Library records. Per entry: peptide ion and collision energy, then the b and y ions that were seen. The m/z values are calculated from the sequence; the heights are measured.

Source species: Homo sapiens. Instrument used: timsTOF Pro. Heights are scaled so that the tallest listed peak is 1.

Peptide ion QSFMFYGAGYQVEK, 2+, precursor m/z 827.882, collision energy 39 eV
375.22(0.28) <y3>
494.21(1.00) <b4>
503.28(0.36) <y4>
641.28(0.12) <b5>
723.37(0.57) <y6>
794.40(0.34) <y7>
851.43(0.79) <y8>
861.36(0.18) <b7>
932.40(0.47) <b8>
989.42(0.25) <b9>
1014.49(0.54) <y9>
1152.48(0.62) <b10>
1161.56(0.29) <y10>
1292.60(0.79) <y11>
1379.61(0.38) <b12>
1439.67(0.34) <y12>

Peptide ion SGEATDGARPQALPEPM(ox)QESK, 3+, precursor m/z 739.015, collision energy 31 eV
274.10(0.49) <b3>
481.22(0.61) <y8^2+>
571.27(0.69) <b12^2+>
627.81(0.56) <b13^2+>
735.33(0.42) <y6>
763.89(0.36) <y13^2+>
799.40(1.00) <y14^2+>
845.37(0.62) <b9>
885.43(0.40) <y16^2+>
935.95(0.56) <y17^2+>
961.43(0.51) <y8>
971.47(0.33) <y18^2+>
1074.51(0.25) <y9>
1254.61(0.10) <b13>

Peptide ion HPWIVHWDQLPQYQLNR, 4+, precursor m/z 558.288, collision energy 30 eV
347.19(0.28) <y5^2+>
402.25(0.51) <y3>
530.30(0.30) <y4>
534.28(0.49) <b4>
536.26(0.39) <b8^2+>
600.29(0.61) <b9^2+>
633.35(0.33) <b5>
656.83(0.50) <b10^2+>
693.37(1.00) <y5>
770.41(0.34) <b6>
821.43(0.27) <y6>
918.48(0.25) <y7>
1071.52(0.31) <b8>

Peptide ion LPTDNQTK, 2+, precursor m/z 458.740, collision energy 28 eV
376.22(0.88) <y3>
490.26(1.00) <y4>
605.29(0.96) <y5>
669.32(0.65) <b6>
706.34(0.66) <y6>
770.37(0.90) <b7>
803.39(0.95) <y7>

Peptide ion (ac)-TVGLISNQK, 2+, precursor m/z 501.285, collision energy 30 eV
243.13(0.50) <b2>
413.24(0.34) <b4>
476.25(0.30) <y4>
589.33(0.36) <y5>
613.36(0.29) <b6>
702.41(1.00) <y6>
759.44(0.09) <y7>

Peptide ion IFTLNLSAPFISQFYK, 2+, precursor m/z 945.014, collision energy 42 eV
310.18(0.85) <y2>
362.21(0.53) <b3>
457.24(0.48) <y3>
585.30(0.98) <y4>
589.33(0.66) <b5>
672.34(0.32) <y5>
702.42(0.53) <b6>
785.42(0.40) <y6>
789.45(0.58) <b7>
932.49(0.40) <y7>
1029.54(0.67) <y8>
1100.58(0.92) <y9>
1187.61(1.00) <y10>
1414.74(0.61) <y12>

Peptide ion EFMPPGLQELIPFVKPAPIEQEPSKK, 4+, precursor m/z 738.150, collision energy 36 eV
277.12(1.00) <b2>
459.29(0.56) <y4>
528.29(0.66) <y9^2+>
588.34(0.41) <y5>
612.34(0.49) <y11^2+>
659.29(0.11) <b6>
676.38(0.38) <y12^2+>
716.39(0.42) <y6>
772.37(0.54) <b7>
799.45(0.37) <y14^2+>
845.44(0.49) <y7>
847.98(0.58) <y15^2+>
904.52(0.79) <y16^2+>
1029.47(0.51) <b9>
1055.57(0.71) <y9>
1089.61(0.29) <y19^2+>
1142.56(0.35) <b10>
1223.66(0.20) <y11>
1351.76(0.34) <y12>
1450.83(0.29) <y13>

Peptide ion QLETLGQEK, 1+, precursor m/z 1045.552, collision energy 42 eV
242.15(1.00) <b2>
461.24(0.58) <y4>
585.32(0.84) <b5>
642.35(0.39) <b6>
770.40(0.94) <b7>
804.41(0.60) <y7>
899.45(0.63) <b8>

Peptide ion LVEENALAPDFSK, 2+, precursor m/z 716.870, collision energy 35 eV
381.21(0.87) <y3>
585.29(0.41) <b5>
593.29(0.90) <y5>
656.32(0.50) <b6>
664.33(0.45) <y6>
777.41(1.00) <y7>
840.45(0.30) <b8>
848.45(0.30) <y8>
1091.54(0.51) <y10>
1220.58(0.36) <y11>
1319.65(0.18) <y12>

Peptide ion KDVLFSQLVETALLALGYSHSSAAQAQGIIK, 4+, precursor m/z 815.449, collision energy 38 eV
456.28(0.38) <b4>
466.27(0.81) <b8^2+>
580.32(0.82) <b10^2+>
603.35(0.43) <b5>
630.85(0.55) <b11^2+>
730.88(0.51) <y14^2+>
757.46(0.53) <y7>
759.39(0.48) <y15^2+>
815.93(0.49) <y16^2+>
818.44(0.60) <b7>
828.49(0.34) <y8>
851.45(0.56) <y17^2+>
899.53(0.55) <y9>
907.99(0.49) <y18^2+>
931.52(0.46) <b8>
964.53(0.80) <y19^2+>
1000.05(1.00) <y20^2+>
1030.59(0.38) <b9>
1050.58(0.42) <y21^2+>
1159.64(0.24) <b10>

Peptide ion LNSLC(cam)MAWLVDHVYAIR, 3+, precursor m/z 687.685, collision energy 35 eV
228.13(0.18) <b2>
288.20(0.23) <y2>
315.17(0.24) <b3>
359.24(0.18) <y3>
379.72(0.18) <y6^2+>
428.25(0.27) <b4>
437.23(0.27) <y7^2+>
486.77(0.24) <y8^2+>
522.30(0.78) <y4>
543.31(0.30) <y9^2+>
621.37(0.27) <y5>
636.35(0.24) <y10^2+>
671.87(1.00) <y11^2+>
719.32(0.18) <b6>
737.39(0.33) <y12^2+>
758.43(0.51) <y6>
770.38(0.17) <b13^2+>
817.40(0.38) <y13^2+>
873.46(0.78) <y7>
873.94(0.39) <y14^2+>
917.46(0.43) <y15^2+>
972.53(0.77) <y8>
974.48(0.24) <y16^2+>
976.44(0.03) <b8>
1085.61(0.35) <y9>
1271.69(0.26) <y10>
1342.73(0.32) <y11>
1473.77(0.13) <y12>
1633.80(0.06) <y13>

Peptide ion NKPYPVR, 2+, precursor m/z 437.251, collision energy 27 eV
371.24(0.46) <y3>
503.26(0.22) <b4>
534.30(0.62) <y4>
631.36(1.00) <y5>
699.38(0.49) <b6>

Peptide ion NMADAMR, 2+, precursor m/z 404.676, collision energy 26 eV
306.16(0.56) <y2>
377.20(0.69) <y3>
492.22(1.00) <y4>
563.26(0.34) <y5>
694.30(0.43) <y6>